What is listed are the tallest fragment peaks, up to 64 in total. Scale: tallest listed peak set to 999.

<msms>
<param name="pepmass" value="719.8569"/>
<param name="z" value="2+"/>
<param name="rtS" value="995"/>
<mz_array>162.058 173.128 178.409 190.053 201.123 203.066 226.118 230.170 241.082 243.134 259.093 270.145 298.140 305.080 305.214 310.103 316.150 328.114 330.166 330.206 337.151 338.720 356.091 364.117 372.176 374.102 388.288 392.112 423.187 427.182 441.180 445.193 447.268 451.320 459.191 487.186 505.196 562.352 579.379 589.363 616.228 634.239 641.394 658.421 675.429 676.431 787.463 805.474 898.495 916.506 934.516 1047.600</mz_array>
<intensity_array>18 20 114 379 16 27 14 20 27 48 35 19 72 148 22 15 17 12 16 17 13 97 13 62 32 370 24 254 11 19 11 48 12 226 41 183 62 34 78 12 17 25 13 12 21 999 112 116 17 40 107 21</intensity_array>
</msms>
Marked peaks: [(451.320, "y1 +K[TMTpro]"), (579.379, "y2 +Q"), (676.431, "y3 +P"), (805.474, "y4 +E"), (934.516, "y5 +E"), (1047.600, "y6 +L"), (190.053, "b1 +[Acetyl]-M[Oxidation]"), (305.080, "b2 +D"), (392.112, "b3 +S"), (505.196, "b4 +L"), (634.239, "b5 +E"), (562.352, "y2-NH3"), (658.421, "y3-H2O"), (787.463, "y4-H2O"), (916.506, "y5-H2O"), (241.082, "b2-CH4SO"), (328.114, "b3-CH4SO"), (374.102, "b3-H2O"), (487.186, "b4-H2O"), (616.228, "b5-H2O"), (162.058, "a1"), (364.117, "a3"), (173.128, "internal-SL-CO"), (201.123, "internal-SL"), (203.066, "internal-DS"), (226.118, "internal-PQ"), (243.134, "internal-LE"), (259.093, "internal-EE"), (298.140, "internal-DSL-H2O"), (316.150, "internal-DSL"), (330.166, "internal-SLE"), (372.176, "internal-LEE"), (445.193, "internal-DSLE"), (305.214, "whole tag")]
Leading candidate: [Acetyl]-M[Oxidation]DSLEEPQK[TMTpro] - 0.99
PTMs: acetylation on the N-terminus, oxidation on M1 and a TMTpro tag on K9; Chemical formula: C54[13C]7H100N12[15N]2O23S; Precursor mass error: +0.7 ppm; Explained intensity: 88%; Backbone bonds with an ion: 8 of 8; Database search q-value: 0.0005; From protein: Activating transcription factor 7-interacting protein 1 (ATF7IP, Q6VMQ6); Taxon: Homo sapiens; Observed mass: 1437.699 Da; Order taken from the database: none

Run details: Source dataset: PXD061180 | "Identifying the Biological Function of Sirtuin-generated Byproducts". Organism of origin: Homo sapiens. The sample was digested using trypsin. MS/MS on Orbitrap Fusion Lumos, fragmentation by HCD.